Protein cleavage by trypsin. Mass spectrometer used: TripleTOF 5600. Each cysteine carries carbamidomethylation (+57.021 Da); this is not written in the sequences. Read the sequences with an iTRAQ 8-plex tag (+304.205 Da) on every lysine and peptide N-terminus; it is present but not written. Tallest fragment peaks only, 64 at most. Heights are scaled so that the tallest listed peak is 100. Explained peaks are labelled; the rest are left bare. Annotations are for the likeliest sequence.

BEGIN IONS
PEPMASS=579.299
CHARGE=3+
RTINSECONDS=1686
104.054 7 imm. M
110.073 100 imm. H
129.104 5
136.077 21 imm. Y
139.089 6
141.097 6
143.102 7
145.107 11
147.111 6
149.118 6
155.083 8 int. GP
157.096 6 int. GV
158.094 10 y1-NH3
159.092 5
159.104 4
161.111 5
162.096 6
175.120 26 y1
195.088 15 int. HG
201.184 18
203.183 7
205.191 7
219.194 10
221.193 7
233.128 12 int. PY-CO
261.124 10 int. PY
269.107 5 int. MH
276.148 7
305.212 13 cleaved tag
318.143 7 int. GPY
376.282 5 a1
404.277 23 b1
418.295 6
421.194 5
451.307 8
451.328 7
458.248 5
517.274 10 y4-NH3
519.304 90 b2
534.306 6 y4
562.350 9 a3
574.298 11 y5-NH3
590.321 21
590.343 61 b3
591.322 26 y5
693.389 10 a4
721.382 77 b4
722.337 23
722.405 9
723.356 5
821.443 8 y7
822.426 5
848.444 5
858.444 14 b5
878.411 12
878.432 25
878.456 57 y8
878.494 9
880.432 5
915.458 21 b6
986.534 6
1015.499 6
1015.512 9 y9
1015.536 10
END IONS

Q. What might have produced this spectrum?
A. VDAMHGVMGPYVR (almost certain, 99%)

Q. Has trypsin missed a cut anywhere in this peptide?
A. No missed cleavages.

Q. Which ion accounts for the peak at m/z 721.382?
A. Ion b4 is the peak at m/z 721.382: the first 4 residues (VDAM), charge 1+.

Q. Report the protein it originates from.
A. Phosphoglucomutase 5 (PGM5, A0ABI7ZEQ0), residues 227 to 239.